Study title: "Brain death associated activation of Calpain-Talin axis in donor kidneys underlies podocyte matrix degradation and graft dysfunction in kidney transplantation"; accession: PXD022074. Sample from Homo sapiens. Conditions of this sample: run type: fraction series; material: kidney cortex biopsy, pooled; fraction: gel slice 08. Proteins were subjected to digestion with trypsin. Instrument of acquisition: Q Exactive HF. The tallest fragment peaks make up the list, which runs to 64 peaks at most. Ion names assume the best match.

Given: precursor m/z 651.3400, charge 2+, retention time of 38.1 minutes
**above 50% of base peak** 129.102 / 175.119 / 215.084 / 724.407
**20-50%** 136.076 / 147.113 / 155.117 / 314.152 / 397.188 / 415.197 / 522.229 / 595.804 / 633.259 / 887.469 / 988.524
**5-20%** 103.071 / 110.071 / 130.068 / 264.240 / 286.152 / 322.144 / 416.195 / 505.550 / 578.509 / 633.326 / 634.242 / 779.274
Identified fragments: imm H 110.07, y1-H2O 129.10, a1 130.07, imm Y 136.08, y1 147.11, b2 215.08, b3 314.15, b4-H2O 397.19, b4 415.20, y7 724.41, y8 887.47, y9 988.52
Plausible peptides:
1. (+26)-MGVTYGAQAHLK: 0.40
Measured neutral mass: 1300.665 Da